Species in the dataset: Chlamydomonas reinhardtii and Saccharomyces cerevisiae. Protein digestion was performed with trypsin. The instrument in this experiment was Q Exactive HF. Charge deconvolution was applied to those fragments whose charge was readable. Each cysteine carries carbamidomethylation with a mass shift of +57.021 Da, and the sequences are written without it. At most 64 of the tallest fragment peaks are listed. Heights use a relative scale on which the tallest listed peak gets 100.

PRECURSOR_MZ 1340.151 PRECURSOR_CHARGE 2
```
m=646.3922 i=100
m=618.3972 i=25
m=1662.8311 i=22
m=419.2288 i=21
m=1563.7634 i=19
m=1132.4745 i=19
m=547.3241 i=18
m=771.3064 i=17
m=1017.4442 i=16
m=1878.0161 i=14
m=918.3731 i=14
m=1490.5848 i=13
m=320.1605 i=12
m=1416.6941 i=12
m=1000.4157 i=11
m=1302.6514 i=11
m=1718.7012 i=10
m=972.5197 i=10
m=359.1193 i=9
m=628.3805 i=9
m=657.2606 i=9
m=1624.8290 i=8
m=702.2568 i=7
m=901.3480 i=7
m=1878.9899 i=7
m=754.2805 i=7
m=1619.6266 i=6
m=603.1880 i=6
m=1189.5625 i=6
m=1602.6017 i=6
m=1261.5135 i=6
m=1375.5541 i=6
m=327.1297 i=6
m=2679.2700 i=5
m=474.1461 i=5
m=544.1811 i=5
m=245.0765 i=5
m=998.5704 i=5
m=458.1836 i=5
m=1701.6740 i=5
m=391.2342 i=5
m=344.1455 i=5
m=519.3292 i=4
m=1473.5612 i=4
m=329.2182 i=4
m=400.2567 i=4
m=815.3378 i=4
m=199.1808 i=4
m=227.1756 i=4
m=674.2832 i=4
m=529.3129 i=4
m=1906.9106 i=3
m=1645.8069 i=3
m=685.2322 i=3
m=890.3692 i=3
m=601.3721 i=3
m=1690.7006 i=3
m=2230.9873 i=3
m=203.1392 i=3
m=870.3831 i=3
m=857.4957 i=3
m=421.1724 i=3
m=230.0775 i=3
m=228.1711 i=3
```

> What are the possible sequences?
KVTAFVPNDGCLNFVDENDEVLLA, 99%

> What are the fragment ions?
646.3922 b6+, 618.3972 a6+, 1662.8311 b15+, 419.2288 int(VTAF), 1563.7634 b14+, 547.3241 b5+, 320.1605 int(TAF), 1416.6941 b13+, 1302.6514 b12+, 972.5197 b9+, 359.1193 int(DEN), 628.3805 b6-H2O+, 1189.5625 b11+, 327.1297 int(PND), 474.1461 int(DEND), 544.1811 int(PNDGC), 344.1455 int(VDE), 519.3292 a5+, 329.2182 b3+, 400.2567 b4+, 529.3129 b5-H2O+, 1906.9106 b17+, 1645.8069 b15-NH3+, 203.1392 y2+, 857.4957 b8+, 228.1711 b2+